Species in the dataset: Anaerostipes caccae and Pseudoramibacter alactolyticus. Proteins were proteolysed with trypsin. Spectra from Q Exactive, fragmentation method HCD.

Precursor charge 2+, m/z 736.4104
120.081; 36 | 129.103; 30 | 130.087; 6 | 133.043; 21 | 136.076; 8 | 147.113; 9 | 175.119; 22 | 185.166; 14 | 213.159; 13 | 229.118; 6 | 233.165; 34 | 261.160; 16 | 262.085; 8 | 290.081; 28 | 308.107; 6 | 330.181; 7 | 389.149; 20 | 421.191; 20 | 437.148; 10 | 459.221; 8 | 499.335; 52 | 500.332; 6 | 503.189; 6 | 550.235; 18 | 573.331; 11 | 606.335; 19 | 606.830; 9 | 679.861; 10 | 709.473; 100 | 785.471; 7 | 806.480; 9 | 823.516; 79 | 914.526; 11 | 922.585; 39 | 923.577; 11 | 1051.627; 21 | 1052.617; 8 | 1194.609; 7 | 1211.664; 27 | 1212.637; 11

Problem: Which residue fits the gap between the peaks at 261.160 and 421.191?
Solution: The gap equals 160.031 and corresponds to cysteine (C) with carbamidomethylation, which has a residue mass of 160.031.

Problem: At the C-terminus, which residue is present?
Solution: Arginine, R.

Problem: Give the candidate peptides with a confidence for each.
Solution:
- LFC[Carbamidomethyl]EVNPIPVKR: 99%

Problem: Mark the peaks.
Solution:
y1: 175.119
y4: 499.335
y6: 709.473
y7: 823.516
y8: 922.585
y9: 1051.627
y10: 1211.664
y10++: 606.335
y11++: 679.861
b2: 261.160
b3: 421.191
b4: 550.235
a2: 233.165
internal EV: 229.118
internal C[Carbamidomethyl]E-CO: 262.085
internal C[Carbamidomethyl]E: 290.081
internal FC[Carbamidomethyl]: 308.107
internal C[Carbamidomethyl]EV: 389.149
internal FC[Carbamidomethyl]E: 437.148
internal C[Carbamidomethyl]EVN: 503.189
immonium F: 120.081
immonium C(cam): 133.043

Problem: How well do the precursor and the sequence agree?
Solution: Calculation gives m/z 736.4081, hence an error of +3.1 ppm.

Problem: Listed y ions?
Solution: y1, y4, y6, y7, y8, y9, y10 and y11.

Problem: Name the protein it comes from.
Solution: 4-hydroxy-tetrahydrodipicolinate synthase (dapA, B0M935, Anaerostipes caccae), residues 248 to 259.

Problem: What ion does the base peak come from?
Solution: The signal at m/z 709.473 corresponds to y6, namely the last 6 residues (PIPVKR), charge 1+.